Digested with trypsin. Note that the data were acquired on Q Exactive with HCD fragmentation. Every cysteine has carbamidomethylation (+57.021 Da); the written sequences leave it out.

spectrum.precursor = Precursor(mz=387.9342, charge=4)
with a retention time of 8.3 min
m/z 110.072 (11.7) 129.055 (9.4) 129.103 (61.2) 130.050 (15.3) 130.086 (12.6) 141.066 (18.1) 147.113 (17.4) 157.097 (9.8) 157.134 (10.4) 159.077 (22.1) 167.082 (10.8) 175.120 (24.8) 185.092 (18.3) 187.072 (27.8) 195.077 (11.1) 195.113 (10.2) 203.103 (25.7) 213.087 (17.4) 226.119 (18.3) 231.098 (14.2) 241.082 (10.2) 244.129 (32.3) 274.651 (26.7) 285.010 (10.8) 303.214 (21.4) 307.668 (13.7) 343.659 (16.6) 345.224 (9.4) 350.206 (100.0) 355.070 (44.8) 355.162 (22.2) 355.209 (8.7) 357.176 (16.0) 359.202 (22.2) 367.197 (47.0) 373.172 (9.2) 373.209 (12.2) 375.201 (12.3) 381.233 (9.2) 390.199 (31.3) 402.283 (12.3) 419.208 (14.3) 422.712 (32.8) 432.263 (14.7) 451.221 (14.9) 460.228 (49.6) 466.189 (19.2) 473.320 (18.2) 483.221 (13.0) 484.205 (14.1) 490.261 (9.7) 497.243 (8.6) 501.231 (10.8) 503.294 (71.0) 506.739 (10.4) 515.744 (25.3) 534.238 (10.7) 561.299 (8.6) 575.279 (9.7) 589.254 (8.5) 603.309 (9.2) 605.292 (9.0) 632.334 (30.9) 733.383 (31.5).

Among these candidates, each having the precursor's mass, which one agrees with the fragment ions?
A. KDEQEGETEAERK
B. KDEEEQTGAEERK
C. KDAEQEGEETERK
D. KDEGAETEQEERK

KDEQEGETEAERK, labeled A.

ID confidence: firm
Labelled peaks: 503.29 y4, 129.10 y1-18, 460.23 y8(2+), 367.20 y6(2+), 422.71 y7-18(2+), 244.13 b2, 733.38 y6, 632.33 y5, 515.74 y9-18(2+), 355.16 b3-18, 303.21 y2, 226.12 b2-18, 147.11 y1, 451.22 y8-18(2+), 484.21 b4-17, 307.67 y5-18(2+), 483.22 b4-18, 130.09 y1-17, 501.23 b4, 373.17 b3